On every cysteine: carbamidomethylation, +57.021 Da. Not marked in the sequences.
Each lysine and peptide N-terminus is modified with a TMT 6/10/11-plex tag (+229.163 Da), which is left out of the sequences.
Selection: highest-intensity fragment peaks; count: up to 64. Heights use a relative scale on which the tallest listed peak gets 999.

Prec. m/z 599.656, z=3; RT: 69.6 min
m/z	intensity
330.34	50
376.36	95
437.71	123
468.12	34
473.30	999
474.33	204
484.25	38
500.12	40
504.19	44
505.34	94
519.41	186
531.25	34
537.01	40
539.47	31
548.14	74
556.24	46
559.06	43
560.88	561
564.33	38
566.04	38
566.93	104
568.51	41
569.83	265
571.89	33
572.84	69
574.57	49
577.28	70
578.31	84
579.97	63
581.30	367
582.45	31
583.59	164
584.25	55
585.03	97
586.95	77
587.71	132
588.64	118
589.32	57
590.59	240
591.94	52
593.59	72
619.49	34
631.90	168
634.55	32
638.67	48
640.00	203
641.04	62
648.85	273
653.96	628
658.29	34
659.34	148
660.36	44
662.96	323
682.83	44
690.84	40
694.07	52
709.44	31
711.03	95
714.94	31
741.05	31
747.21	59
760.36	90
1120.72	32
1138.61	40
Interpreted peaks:
473.30	y2
653.96	b8-H2O(2+)
560.88	b7-H2O(2+)
662.96	b8(2+)
569.83	b7(2+)
474.33	y2 13C
519.41	b6(2+)
659.34	y3
437.71	b5(2+)
711.03	b9(2+) or b4
376.36	y1
760.36	y4
660.36	y3 13C
1138.61	b7
468.12	b2
Best match: THWGYYTWPK (0.99)
Mods: only the fixed ones
Calculated monoisotopic mass: 1795.9452 Da
Matched intensity: 51%
Protein match: Proteasome activator complex subunit 4 (PSME4, Q14997)
Location: 1272-1281
Protein's organism: Homo sapiens

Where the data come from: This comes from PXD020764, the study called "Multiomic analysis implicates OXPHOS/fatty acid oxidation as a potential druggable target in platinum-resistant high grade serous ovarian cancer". Sample from Homo sapiens. Cell lysates digested, acetyl-lysine peptides enriched with an antibody, TMT-10plex labelled with a pooled bridge channel, analysed by LC-MS/MS on an Orbitrap Fusion. Recorded for this sample: material: cells; health: high grade serous ovarian cancer; extract: acetyl-lysine peptide enrichment (acetylome); multiplexed conditions: cell line pairs (platinum-sensitive and resistant), carboplatin 8 h, 24 h or vehicle, plus bridge channel. Proteins were digested with trypsin. The spectra come from Orbitrap Fusion, and fragmentation was by CID. Expect fragment mass errors of up to 0.5 m/z.